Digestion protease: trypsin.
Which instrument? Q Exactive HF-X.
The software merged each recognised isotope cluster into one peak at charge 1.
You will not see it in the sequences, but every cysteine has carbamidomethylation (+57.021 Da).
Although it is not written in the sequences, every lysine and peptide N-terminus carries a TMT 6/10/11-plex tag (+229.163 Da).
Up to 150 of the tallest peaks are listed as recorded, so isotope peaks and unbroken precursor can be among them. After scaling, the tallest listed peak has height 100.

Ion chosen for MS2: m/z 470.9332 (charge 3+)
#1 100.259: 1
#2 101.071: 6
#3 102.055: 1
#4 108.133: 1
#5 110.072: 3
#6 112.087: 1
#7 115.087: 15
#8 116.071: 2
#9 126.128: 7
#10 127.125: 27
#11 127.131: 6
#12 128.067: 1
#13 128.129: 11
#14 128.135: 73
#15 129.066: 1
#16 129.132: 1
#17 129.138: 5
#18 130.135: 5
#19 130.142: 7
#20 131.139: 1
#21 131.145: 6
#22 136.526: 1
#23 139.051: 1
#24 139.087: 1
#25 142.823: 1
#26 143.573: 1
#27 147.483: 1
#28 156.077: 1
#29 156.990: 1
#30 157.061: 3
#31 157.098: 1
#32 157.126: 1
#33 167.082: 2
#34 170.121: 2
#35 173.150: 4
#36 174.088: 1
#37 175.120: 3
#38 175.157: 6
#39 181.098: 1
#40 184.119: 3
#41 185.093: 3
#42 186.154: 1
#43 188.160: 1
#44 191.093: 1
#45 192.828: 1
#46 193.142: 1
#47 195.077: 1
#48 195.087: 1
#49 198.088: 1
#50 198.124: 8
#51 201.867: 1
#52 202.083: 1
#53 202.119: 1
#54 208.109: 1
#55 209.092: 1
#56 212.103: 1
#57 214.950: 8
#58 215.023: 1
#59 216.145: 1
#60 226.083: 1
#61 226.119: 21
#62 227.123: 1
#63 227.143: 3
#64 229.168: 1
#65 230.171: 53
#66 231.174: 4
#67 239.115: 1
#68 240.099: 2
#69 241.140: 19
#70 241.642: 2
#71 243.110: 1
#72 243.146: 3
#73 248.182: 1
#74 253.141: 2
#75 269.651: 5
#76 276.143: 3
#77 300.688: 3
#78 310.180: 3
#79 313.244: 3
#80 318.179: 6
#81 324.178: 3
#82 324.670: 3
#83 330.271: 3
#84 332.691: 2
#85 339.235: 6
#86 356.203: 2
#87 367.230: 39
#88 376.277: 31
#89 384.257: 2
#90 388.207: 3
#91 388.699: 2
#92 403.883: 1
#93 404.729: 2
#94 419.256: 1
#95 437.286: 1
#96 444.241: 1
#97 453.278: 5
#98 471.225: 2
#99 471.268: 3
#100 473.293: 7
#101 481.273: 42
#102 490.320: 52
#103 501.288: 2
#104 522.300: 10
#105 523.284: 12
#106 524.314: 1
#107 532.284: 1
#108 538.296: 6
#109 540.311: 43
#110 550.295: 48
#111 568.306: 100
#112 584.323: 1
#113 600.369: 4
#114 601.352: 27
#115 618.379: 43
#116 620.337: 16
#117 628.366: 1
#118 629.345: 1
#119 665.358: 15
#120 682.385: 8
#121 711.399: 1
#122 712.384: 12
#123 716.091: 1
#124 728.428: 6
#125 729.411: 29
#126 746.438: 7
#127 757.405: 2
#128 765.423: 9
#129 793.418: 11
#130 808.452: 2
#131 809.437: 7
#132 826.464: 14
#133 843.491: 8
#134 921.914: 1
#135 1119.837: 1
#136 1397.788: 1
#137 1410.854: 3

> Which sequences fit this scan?
HNSPQQNK - 99%

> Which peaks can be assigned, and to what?
imm(Q): 101.07
imm(H): 110.07
reporter ion: 126.13
reporter ion: 127.13
reporter ion: 127.13
reporter ion: 128.13
reporter ion: 128.14
reporter ion: 129.13
reporter ion: 129.14
reporter ion: 130.14
reporter ion: 130.14
reporter ion: 131.14
reporter ion: 131.15
int SP-CO: 157.10
int SP-H2O: 167.08
int NS-CO: 174.09
b1²⁺: 184.12
int SP: 185.09
int PQ-CO: 198.12
int NS: 202.08
int PQ: 226.12
int PQ isotope: 227.12
intact tag: 230.17
intact tag isotope: 231.17
b2²⁺: 241.14
b2²⁺ isotope: 241.64
int QN: 243.11
b3-NH3²⁺: 276.14
b4-H2O²⁺: 324.18
b4-NH3²⁺: 324.67
a1: 339.24
b1: 367.23
y1: 376.28
b5-H2O²⁺: 388.21
b5-NH3²⁺: 388.70
a2: 453.28
y2-NH3: 473.29
b2: 481.27
y2: 490.32
a3: 540.31
b3-H2O: 550.30
b3: 568.31
y3-H2O: 600.37
y3-NH3: 601.35
y3: 618.38
b4: 665.36
y4-H2O: 728.43
y4-NH3: 729.41
y4: 746.44
a5: 765.42
b5: 793.42
y5-NH3: 826.46
y5: 843.49